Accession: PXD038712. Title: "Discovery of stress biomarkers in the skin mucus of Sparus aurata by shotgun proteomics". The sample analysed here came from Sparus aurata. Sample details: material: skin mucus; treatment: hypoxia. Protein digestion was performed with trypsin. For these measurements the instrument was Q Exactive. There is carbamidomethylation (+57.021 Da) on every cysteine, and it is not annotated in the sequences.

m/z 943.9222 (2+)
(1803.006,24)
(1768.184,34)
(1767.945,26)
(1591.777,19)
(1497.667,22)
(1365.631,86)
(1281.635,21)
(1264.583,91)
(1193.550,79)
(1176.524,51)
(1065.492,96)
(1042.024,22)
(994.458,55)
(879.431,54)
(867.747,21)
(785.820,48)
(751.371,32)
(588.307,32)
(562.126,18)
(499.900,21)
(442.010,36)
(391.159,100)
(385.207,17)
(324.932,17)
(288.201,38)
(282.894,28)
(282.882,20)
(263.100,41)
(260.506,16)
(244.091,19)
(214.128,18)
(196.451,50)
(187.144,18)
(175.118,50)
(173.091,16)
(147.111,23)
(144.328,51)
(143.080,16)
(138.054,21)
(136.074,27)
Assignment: FDQMTAQADQYGNELR
Assignment confidence: 0.99
Calculated mass: 1885.8265 Da
Bonds covered: 12 of 15
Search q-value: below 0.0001
Source protein: Intermediate filament protein ON3-like (LOC115585627, A0A671YCQ4)
Residues: 266-281
Species: Sparus aurata
Observed mass: 1885.830 Da
Ions assigned: 136.074 is Imm-Y | 173.091 is int(TA) | 175.118 is y1 | 244.091 is int(DQ) | 263.100 is b2 | 288.201 is y2 | 391.159 is b3 | 588.307 is y5 | 751.371 is y6 | 879.431 is y7 | 994.458 is y8 | 1065.492 is y9 | 1176.524 is y10-NH3 | 1193.550 is y10 | 1264.583 is y11 | 1365.631 is y12